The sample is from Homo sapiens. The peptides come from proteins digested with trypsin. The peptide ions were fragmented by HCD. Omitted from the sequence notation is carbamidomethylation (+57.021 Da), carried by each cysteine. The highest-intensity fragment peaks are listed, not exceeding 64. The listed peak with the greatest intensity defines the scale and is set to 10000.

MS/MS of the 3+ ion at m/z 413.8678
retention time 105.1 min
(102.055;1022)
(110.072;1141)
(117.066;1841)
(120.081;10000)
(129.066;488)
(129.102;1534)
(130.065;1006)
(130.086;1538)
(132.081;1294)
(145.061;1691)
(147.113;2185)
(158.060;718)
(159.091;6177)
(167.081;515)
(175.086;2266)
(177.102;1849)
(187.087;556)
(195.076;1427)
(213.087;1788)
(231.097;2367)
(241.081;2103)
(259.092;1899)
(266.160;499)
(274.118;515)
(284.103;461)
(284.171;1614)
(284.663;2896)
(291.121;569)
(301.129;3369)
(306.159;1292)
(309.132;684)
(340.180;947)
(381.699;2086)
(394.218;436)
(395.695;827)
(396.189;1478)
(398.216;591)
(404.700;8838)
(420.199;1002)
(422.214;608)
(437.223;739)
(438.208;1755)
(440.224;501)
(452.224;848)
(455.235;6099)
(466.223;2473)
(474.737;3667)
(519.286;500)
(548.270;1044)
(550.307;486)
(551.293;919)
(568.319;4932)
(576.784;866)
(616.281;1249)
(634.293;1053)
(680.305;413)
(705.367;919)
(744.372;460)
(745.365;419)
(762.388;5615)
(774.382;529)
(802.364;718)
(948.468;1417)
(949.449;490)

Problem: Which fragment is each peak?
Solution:
| m/z | ion |
|---|---|
| 147.113 | y1 |
| 519.286 | y4 |
| 705.367 | y5 |
| 762.388 | y6 |
| 381.699 | y6²⁺ |
| 948.468 | y7 |
| 474.737 | y7²⁺ |
| 548.270 | y8²⁺ |
| 576.784 | y9²⁺ |
| 145.061 | b2 |
| 129.102 | y1-H2O |
| 130.086 | y1-NH3 |
| 744.372 | y6-H2O |
| 745.365 | y6-NH3 |
| 466.223 | y7-NH3²⁺ |
| 274.118 | b3-H2O |
| 117.066 | a2 |
| 120.081 | immonium F |
| 159.091 | immonium W |

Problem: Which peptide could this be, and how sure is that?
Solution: SGFWGWRTDK
ID confidence: 99%
Other candidates: none

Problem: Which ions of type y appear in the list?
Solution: y1, y4, y5, y6, y7, y8 and y9.

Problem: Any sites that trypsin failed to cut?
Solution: Missed cleavages: 1; C-terminal to R7.

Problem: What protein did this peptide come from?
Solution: Ankyrin repeat domain-containing protein 13A (ANKRD13A, Q8IZ07), residues 248 to 257.